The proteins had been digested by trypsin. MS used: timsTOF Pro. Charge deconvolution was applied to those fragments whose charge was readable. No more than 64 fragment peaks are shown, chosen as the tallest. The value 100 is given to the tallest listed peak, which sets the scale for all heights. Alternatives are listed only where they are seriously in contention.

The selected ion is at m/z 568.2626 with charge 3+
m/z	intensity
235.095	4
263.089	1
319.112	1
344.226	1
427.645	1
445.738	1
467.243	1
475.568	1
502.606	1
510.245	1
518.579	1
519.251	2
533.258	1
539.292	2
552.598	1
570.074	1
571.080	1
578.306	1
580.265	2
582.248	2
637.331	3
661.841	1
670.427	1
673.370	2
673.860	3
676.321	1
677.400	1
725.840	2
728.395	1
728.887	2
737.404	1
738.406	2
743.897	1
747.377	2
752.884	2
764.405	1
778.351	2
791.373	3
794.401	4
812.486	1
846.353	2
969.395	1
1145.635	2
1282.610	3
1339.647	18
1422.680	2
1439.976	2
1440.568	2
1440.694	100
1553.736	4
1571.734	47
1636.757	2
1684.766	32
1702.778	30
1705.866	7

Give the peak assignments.
794.401: y5
1339.647: y10
1440.694: y11
1571.734: y12
263.089: b2
1422.680: y11-H2O
1553.736: y12-H2O
235.095: a2
1702.778: precursor

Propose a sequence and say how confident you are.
{"MMTGGFFHK[hydroxyisobutyryl]EEFR": 0.90}

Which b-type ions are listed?
b2.

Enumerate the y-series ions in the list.
y5, y10, y11 and y12.

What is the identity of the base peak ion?
That's y11 at m/z 1440.694, in other words the last 11 residues (TGGFFHKEEFR), charge 1+.